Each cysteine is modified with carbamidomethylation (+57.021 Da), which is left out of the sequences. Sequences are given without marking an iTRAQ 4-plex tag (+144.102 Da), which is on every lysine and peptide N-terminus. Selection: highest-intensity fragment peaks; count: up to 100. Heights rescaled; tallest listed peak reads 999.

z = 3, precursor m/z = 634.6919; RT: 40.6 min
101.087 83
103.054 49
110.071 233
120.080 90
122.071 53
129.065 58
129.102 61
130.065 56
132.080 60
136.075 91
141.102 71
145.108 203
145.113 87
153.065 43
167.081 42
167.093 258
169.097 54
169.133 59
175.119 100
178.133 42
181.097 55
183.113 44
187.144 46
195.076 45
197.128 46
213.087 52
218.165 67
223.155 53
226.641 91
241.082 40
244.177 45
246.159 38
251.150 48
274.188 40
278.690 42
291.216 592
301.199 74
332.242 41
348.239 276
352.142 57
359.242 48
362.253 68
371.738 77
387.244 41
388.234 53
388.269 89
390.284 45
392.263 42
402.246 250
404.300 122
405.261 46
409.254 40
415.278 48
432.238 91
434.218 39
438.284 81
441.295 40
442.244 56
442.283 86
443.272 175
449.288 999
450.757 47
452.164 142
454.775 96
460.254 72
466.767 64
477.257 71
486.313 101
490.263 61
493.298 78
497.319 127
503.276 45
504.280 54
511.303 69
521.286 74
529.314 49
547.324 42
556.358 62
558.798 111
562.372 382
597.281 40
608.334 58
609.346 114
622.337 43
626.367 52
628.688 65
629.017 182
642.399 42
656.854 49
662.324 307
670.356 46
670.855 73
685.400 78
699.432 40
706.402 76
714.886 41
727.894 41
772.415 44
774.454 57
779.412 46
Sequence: TITSLNLDSNHITGK (0.99)
Modified residues: only the fixed ones | Molecular formula: C76[13C]6H140N22[15N]2O27 | Matched intensity: 38% | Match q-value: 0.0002 | Protein's organism: Homo sapiens | Stretches of unproven order: T3-S4, L5-N6, L7-D8, S9-N10
Ions assigned: y1 (291.216), y2 (348.239), y3 (449.288), y4 (562.372), y5 (699.432), y7 2+ (450.757), y13 2+ (772.415), b1 (246.159), b2 (359.242), b4 (547.324), b6 (774.454), b11 2+ (670.855), y1-NH3 (274.188), y7-NH3 2+ (442.244), b3-H2O (442.283), b4-H2O (529.314), b5-H2O (642.399), a1 (218.165), parent-H2O 3+ (628.688), parent-NH3 3+ (629.017), int(HI-CO) (223.155), int(HI) (251.150), Imm-H (110.071)

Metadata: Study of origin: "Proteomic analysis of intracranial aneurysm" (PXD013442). Biological source: Homo sapiens. Conditions of this sample: material: brain vessel tissue; groups in itraq mix: control and three intracranial aneurysm subgroups (pooled). The peptides come from proteins digested with trypsin. Fragmentation by HCD; spectra measured on LTQ Orbitrap.